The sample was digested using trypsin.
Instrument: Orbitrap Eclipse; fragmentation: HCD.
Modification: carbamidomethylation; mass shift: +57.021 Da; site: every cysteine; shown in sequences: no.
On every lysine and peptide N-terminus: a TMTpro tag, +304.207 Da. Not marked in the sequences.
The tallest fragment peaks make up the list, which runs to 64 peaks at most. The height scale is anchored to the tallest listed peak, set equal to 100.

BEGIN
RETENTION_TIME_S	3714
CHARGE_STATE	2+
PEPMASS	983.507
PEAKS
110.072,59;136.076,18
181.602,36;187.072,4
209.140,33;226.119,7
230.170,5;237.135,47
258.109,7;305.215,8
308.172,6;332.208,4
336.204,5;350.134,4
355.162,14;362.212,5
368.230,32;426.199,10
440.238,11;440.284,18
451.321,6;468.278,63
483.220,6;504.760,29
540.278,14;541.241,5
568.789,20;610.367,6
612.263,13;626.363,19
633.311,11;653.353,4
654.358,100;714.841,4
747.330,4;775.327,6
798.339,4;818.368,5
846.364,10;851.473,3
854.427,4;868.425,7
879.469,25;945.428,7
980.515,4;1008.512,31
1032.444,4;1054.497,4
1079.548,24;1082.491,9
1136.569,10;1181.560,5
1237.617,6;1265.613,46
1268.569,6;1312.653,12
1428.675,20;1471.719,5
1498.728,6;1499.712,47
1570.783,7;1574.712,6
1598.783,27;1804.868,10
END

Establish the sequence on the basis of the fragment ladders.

The neutral mass is 1964.999 Da for the 2+ precursor at m/z 983.507.

The y series goes from the C-terminus, and its starting value is water plus a proton (19.018):
y 368.230: +349.212 = a gap, not read here
y 1312.653: +944.423 = a gap, not read here
y 1498.728: +186.075 = W
Mass difference, last y ion to MH+: 467.28 = Y with the terminal +304.21

b ions read from the N-terminal end; the starting point is a proton (1.007):
b1 468.278: +467.271 = Y with the terminal +304.21
b2 654.358: +186.080 = W
b4 879.469: +225.111 = a gap consistent with P + Q
b5 1008.512: +129.043 = E
b6 1079.548: +71.036 = A
b7 1136.569: +57.021 = G
b8 1265.613: +129.044 = E
b9 1428.675: +163.062 = Y
b10 1499.712: +71.037 = A
b11 1598.783: +99.071 = V
Mass difference, last b ion to MH+ minus H2O: 349.21 = a gap, not read here

Putting the steps together: YW[gap 225.111]EAGEYAV[gap 349.212]. This is not a full sequence.

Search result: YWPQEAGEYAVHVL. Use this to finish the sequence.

Gap 225.111 -> PQ (225.111)
Gap 349.212 -> HVL (349.211)
Its calculated mass is 1964.996 Da, and the precursor gives 1964.999.

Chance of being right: 0.99
Explained peaks:
- 110.072: immonium H
- 136.076: immonium Y
- 187.072: int GE
- 209.140: int VH-28
- 226.119: int PQ
- 237.135: int VH
- 258.109: int QE
- 305.215: whole tag
- 308.172: int AVH
- 336.204: int VHV
- 350.134: int GEY
- 355.162: int PQE
- 368.230: y3
- 426.199: int PQEA
- 440.284: a1
- 468.278: b1
- 483.220: int PQEAG
- 541.241: int WPQE
- 612.263: int PQEAGE
- 626.363: a2
- 654.358: b2
- 851.473: a4
- 868.425: b12^2+
- 879.469: b4
- 980.515: a5
- 1008.512: b5
- 1079.548: b6
- 1136.569: b7
- 1237.617: a8
- 1265.613: b8
- 1312.653: y12
- 1428.675: b9
- 1471.719: a10
- 1498.728: y13
- 1499.712: b10
- 1570.783: a11
- 1598.783: b11